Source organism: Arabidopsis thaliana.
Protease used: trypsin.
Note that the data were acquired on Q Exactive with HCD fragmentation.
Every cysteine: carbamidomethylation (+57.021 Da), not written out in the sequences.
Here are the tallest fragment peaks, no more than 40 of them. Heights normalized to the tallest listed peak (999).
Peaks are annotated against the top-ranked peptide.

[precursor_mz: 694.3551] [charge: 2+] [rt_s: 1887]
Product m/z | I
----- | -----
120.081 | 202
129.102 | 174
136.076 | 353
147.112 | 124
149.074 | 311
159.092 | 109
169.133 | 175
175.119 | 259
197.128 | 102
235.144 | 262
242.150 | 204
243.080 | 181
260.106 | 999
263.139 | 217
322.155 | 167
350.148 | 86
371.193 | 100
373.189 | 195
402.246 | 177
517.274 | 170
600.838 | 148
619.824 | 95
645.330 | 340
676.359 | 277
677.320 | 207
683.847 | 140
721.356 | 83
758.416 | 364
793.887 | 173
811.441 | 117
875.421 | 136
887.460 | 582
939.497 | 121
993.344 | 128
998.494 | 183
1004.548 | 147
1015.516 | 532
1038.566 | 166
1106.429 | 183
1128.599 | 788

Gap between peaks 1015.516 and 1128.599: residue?
The gap equals 113.083 and corresponds to leucine or isoleucine (L/I), which has a residue mass of 113.084.

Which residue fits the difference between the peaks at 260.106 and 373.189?
The gap equals 113.083 and corresponds to leucine or isoleucine (L/I), which has a residue mass of 113.084.

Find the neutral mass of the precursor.
1386.696 Da, i.e. (m/z − 1.00728) × 2.

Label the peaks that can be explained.
y1 175.119, int(QL) 242.150, b2-NH3 243.080, b2 260.106, int(LQE) 371.193, b3 373.189, y3 402.246, y4 517.274, y10-H2O^2 619.824, y5 645.330, y6 758.416, y7 887.460, y8-NH3 998.494, y8 1015.516, y9 1128.599

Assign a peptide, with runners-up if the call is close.
MQLQEIQDNIR - almost certain

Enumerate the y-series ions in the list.
y1, y3, y4, y5, y6, y7, y8 and y9.